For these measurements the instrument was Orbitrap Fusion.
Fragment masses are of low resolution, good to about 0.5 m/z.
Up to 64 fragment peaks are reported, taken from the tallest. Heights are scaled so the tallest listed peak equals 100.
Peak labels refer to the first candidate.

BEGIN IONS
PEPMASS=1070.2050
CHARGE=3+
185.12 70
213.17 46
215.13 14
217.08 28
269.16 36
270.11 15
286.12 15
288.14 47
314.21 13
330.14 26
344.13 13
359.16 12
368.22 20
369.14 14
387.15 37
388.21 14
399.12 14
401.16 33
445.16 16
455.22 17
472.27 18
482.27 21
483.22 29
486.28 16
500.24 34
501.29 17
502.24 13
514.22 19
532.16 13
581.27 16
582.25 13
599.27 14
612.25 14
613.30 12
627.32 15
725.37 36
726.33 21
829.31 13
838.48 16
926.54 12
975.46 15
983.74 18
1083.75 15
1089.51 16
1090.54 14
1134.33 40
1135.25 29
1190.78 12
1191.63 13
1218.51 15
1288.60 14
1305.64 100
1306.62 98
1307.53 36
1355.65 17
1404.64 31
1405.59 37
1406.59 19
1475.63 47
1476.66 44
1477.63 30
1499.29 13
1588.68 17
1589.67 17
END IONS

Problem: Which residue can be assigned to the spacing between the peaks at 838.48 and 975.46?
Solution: gap=136.98; residue=histidine (H); residue mass=137.06

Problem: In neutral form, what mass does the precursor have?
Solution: 3207.593 Da; that is (m/z − 1.00728) times 3.

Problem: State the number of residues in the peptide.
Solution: 29 residues.

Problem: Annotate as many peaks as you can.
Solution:
y(2): 269.16
y(3): 368.22
y(4): 483.22
y(5): 612.25
y(6): 725.37
y(7): 838.48
y(8): 975.46
y(9): 1089.51
y(10): 1218.51
y(11): 1305.64
y(12): 1404.64
y(13): 1475.63
y(14): 1588.68
y(17)²⁺: 983.74
y(19)²⁺: 1083.75
y(20)²⁺: 1134.33
y(21)²⁺: 1190.78
b(2): 213.17
b(3): 314.21
b(4)²⁺: 215.13
b(5): 500.24
b(6): 599.27
b(8): 829.31
y(11)-NH3: 1288.60
b(5)-H2O: 482.27
b(6)-H2O: 581.27
a(2): 185.12
a(3): 286.12
y(6) isotope: 726.33
y(11) isotope: 1306.62
y(13) isotope: 1476.66
y(14) isotope: 1589.67

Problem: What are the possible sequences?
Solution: VLTDAVDDITSIDDFLAVSENHILEDVNK[Label:13C(6)15N(2)] 99%

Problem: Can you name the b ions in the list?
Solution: b2, b3, b4, b5, b6 and b8.

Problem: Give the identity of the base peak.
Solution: m/z 1305.64 = y(11); the last 11 residues (SENHILEDVNK), charge 1+.

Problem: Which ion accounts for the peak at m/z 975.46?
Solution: Peak m/z 975.46 -> y(8): the last 8 residues (HILEDVNK), charge 1+.

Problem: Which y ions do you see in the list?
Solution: y2, y3, y4, y5, y6, y7, y8, y9, y10, y11, y12, y13, y14, y17, y19, y20 and y21.